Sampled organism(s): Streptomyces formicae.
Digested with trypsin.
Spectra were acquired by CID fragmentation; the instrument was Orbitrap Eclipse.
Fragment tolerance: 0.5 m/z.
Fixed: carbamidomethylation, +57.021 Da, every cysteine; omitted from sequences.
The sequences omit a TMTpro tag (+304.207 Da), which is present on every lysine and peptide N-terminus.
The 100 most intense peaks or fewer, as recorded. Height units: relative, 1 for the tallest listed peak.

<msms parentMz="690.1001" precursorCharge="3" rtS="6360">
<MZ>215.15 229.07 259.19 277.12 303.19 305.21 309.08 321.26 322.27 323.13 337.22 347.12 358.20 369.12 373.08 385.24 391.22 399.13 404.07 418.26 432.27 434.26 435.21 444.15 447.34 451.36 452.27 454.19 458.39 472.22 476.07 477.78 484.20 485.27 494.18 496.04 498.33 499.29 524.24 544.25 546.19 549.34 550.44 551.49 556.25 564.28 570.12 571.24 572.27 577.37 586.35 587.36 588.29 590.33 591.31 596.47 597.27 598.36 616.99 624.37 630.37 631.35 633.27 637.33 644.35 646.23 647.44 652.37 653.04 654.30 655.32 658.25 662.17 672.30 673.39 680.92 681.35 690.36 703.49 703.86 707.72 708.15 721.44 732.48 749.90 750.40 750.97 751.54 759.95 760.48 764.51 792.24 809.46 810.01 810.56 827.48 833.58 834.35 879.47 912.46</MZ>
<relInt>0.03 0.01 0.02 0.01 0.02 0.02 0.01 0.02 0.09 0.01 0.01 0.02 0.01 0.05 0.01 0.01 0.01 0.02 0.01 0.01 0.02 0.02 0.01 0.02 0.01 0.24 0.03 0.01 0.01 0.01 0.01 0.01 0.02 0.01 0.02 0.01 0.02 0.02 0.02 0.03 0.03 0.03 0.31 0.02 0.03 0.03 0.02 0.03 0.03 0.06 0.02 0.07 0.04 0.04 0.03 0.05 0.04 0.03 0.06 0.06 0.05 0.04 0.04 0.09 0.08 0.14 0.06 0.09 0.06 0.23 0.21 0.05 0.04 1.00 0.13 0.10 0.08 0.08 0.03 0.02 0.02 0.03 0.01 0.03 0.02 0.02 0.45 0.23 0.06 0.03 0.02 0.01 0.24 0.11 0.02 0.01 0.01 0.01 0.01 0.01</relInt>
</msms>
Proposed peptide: ISSSGIQTLLTLVK
ID confidence: probable
Elemental formula: C81[13C]14H168N18[15N]4O27
Error: -0.8 ppm
Backbone bonds with an ion: 3 of 13
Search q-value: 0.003
Source protein: ATP/GTP-binding protein (KY5_7163, A0A291QKF9)
Location: 169-182
Species: Streptomyces formicae
Precursor neutral mass: 2067.278 Da
Order not fixed by the main ion series: I1-L10, T11-L12
Marked peaks: y1 = 451.36, y2 = 550.44, y4 = 764.51, b13(2+) = 809.46, b12-H2O(2+) = 750.97, y1 iso1 = 452.27, y2 iso1 = 551.49